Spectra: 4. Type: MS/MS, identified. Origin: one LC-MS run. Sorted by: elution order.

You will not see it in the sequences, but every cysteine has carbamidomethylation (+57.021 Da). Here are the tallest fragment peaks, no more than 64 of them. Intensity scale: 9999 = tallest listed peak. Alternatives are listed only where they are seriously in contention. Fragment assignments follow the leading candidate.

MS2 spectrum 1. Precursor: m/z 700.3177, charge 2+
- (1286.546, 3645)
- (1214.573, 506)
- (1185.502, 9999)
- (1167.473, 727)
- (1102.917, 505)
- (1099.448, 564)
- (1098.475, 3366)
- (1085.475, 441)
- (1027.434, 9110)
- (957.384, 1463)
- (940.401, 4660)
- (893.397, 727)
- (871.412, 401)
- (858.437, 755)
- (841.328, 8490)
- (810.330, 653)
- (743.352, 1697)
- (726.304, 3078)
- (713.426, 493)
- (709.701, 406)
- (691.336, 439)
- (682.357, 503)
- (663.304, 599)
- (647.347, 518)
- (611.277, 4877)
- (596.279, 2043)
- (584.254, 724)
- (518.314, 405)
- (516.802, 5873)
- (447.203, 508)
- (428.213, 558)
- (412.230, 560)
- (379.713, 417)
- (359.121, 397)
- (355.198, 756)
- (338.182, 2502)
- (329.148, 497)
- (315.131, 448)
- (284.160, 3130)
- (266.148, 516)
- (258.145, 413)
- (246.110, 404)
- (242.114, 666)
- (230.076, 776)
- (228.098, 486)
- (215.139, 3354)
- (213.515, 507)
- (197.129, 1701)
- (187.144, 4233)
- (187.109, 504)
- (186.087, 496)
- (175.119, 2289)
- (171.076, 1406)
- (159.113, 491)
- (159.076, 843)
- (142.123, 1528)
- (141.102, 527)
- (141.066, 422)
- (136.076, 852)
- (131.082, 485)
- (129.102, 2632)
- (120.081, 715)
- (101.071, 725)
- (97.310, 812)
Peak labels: int(SA-CO) 131.08 | imm(Y) 136.08 | int(SA-H2O) 141.07 | int(SA) 159.08 | int(SV-CO) 159.11 | y(1) 175.12 | int(SV) 187.11 | a(2) 187.14 | b(2)-H2O 197.13 | b(2) 215.14 | int(SAS-H2O) 228.10 | int(SAS) 246.11 | int(ASV) 258.15 | b(3)-H2O 284.16 | y(2) 338.18 | b(4)-H2O 355.20 | y(11)-H2O++ 584.25 | y(5) 611.28 | y(6) 726.30 | y(7) 841.33 | y(8) 940.40 | y(9) 1027.43 | y(10) 1098.48 | y(11) 1185.50 | y(12) 1286.55
Candidate: ITSASVN(+0.98)DSGEYR, near certain
Mods: deamidation on N7; Mass error: -3.9 ppm; Intensity explained: 67%

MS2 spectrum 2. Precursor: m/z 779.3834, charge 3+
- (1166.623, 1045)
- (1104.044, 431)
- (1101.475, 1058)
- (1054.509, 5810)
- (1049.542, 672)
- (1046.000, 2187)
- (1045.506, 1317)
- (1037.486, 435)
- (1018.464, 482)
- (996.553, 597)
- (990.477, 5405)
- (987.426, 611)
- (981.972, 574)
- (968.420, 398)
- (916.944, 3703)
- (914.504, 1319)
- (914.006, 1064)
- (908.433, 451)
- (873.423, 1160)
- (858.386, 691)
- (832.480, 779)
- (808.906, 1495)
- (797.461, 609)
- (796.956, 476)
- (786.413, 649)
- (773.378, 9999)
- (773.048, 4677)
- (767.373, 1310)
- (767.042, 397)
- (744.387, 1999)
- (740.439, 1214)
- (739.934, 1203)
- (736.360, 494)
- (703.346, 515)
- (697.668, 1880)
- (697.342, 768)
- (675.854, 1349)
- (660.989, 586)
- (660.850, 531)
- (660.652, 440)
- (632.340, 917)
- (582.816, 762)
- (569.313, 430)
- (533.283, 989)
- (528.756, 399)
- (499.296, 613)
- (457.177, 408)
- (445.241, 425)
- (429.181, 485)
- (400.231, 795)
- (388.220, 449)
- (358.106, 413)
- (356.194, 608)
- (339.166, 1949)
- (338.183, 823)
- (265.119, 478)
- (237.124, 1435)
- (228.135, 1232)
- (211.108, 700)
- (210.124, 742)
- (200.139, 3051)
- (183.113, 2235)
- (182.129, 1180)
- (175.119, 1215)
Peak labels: y(1) 175.12 | a(2) 200.14 | b(2)-H2O 210.12 | b(2)-NH3 211.11 | b(2) 228.14 | b(3)-H2O 338.18 | b(3)-NH3 339.17 | b(3) 356.19 | y(7)++ 400.23 | y(4) 499.30 | y(9)++ 533.28 | y(10)++ 582.82 | y(16)+++ 660.65 | y(16)+++ iso1 660.99 | y(11)++ 675.85 | y(17)+++ 703.35 | y(18)+++ 736.36 | y(12)++ 744.39 | precursor-H2O+++ 773.05 | precursor-NH3+++ 773.38 | y(13)++ 808.91 | y(14)++ 873.42 | y(15)-NH3++ 908.43 | y(15)++ 916.94 | b(8)-NH3 968.42 | y(16)-NH3++ 981.97 | y(16)++ 990.48 | y(17)-H2O++ 1045.51 | y(17)-NH3++ 1046.00 | y(17)++ 1054.51 | y(18)++ 1104.04
Candidate: QVQFSEEHWVHESGRPVQR isolated at M+1, very likely
Mods: none; Intensity explained: 68%; Protein match: Basement membrane-specific heparan sulfate proteoglycan core protein (HSPG2, P98160); Position in protein: 661-679; Protein's organism: Homo sapiens

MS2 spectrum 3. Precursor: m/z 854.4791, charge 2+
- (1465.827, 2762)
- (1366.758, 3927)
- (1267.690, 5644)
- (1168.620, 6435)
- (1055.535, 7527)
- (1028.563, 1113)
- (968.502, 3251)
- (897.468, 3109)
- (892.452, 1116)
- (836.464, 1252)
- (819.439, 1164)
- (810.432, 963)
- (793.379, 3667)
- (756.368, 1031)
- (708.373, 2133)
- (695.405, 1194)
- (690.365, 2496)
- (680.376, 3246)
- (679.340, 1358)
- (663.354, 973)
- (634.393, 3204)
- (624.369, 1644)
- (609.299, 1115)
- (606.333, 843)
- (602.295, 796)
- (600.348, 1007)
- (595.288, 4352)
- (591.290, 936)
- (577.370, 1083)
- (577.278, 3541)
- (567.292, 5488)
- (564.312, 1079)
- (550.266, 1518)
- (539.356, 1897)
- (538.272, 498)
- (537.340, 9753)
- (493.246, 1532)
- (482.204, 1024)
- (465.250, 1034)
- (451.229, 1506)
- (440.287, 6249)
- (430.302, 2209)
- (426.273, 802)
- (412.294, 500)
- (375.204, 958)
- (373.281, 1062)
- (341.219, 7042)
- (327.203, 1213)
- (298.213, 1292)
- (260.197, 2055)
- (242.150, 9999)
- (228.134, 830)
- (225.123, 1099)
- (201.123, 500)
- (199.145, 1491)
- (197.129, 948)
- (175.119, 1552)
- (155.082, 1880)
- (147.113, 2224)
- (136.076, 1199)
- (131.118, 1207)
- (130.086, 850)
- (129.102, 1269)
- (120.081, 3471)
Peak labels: y(1)-H2O 129.10 | y(1)-NH3 130.09 | y(1) 147.11 | int(PV) 197.13 | int(VV) 199.15 | int(LS) 201.12 | b(2)-NH3 225.12 | int(QV) 228.13 | b(2) 242.15 | int(VVV) 298.21 | int(QVV) 327.20 | b(3) 341.22 | a(4) 412.29 | int(QVVV) 426.27 | b(4) 440.29 | y(5) 537.34 | b(5) 539.36 | y(6) 624.37 | y(7) 695.41 | y(8) 810.43 | y(9) 897.47 | y(10) 968.50 | y(11) 1055.54 | y(12) 1168.62 | b(13) 1267.69 | y(14) 1366.76 | y(15) 1465.83
Candidate: IQVVVLSASDASPPPVK isolated at M+1, very likely
Mods: none; Intensity explained: 56%; Protein match: Basement membrane-specific heparan sulfate proteoglycan core protein (HSPG2, P98160); Position in protein: 2038-2054; Protein's organism: Homo sapiens

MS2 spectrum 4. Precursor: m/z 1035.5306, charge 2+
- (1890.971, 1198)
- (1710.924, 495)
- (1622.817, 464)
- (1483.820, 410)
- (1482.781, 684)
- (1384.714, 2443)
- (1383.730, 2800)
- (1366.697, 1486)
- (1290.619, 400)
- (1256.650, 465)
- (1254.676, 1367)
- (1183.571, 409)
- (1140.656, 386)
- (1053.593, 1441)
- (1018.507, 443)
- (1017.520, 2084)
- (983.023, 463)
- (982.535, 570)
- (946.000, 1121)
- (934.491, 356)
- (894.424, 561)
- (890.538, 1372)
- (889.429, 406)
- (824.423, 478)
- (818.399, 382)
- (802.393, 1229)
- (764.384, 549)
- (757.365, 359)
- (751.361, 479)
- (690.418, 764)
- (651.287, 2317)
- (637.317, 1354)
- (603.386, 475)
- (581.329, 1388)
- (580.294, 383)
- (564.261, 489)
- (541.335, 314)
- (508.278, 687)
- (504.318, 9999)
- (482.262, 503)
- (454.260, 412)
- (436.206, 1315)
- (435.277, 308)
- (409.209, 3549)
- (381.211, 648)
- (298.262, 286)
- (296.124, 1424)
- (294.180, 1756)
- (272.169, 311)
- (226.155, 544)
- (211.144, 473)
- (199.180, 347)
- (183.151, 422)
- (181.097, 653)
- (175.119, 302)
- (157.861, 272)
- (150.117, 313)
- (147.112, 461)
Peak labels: y(1) 147.11 | y(2) 294.18 | y(4) 504.32 | y(5) 603.39 | y(6) 690.42 | y(8) 890.54 | y(9) 1053.59 | y(11) 1254.68 | y(12)-NH3 1366.70 | y(12) 1383.73 | y(13) 1482.78 | y(15) 1710.92
Candidate: (+42.01)-M(+15.99)VADLVENSYSISVPIFK, near certain
Mods: acetylation on the N-terminus and oxidation on M1; Mass error: +3.6 ppm; Intensity explained: 40%; Protein match: Vigilin (HDLBP, Q00341); Position in protein: 573-590; Protein's organism: Homo sapiens

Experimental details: organism=Homo sapiens. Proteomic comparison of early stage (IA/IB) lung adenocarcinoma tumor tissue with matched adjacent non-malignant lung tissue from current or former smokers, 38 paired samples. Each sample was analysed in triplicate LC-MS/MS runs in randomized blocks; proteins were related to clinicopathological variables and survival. The sample: material: lung tissue; clinical group: adjacent non-malignant lung tissue; method: nanoLC-MS/MS, Q Exactive Plus, data-dependent, label-free. The protease used was trypsin. Fragmentation was carried out by HCD.